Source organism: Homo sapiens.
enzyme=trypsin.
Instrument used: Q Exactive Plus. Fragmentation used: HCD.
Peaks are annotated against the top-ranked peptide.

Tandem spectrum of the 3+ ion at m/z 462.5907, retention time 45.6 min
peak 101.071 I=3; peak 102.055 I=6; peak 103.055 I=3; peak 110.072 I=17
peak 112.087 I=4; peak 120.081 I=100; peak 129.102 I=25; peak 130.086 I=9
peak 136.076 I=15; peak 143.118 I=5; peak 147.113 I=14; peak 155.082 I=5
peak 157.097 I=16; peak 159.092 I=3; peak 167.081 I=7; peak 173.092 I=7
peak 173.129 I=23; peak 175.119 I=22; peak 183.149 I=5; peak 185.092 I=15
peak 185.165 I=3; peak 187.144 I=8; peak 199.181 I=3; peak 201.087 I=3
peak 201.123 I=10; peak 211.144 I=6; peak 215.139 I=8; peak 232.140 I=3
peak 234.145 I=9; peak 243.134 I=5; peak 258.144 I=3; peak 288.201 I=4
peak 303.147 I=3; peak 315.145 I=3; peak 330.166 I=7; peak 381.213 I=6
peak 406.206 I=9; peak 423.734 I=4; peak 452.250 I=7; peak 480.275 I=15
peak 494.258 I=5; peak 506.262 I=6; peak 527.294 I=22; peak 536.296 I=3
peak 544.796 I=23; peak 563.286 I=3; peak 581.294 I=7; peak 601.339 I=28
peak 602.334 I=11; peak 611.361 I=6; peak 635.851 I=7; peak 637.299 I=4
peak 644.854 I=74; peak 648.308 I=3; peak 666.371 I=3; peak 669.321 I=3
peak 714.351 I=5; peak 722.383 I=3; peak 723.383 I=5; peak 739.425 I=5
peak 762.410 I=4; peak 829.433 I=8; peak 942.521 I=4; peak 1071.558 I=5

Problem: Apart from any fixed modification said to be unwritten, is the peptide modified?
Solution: No modifications to list.

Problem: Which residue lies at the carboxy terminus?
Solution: Residue: arginine (R).

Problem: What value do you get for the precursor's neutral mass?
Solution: By the relation M = (m/z − 1.00728) × 3, M is 1384.750 Da.

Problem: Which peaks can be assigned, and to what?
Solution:
- 175.12: y1 +R
- 527.29: y5
- 423.73: y7^2 +YR
- 480.28: y8^2 +I
- 544.80: y9^2 +E
- 601.34: y10^2 +I
- 644.85: y11^2 +S
- 185.09: b2 +PS
- 666.37: y6-17
- 829.43: y7-17
- 942.52: y8-17
- 1071.56: y9-17
- 635.85: y11-18^2
- 167.08: b2-18
- 157.10: a2
- 173.13: internal SI-28
- 201.12: internal SI
- 215.14: internal IE-28
- 243.13: internal IE
- 330.17: internal SIE
- 102.06: Imm-E
- 112.09: Imm-R-17
- 136.08: Imm-Y

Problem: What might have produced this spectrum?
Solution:
1. PSIEIYRPPASR, probability 99%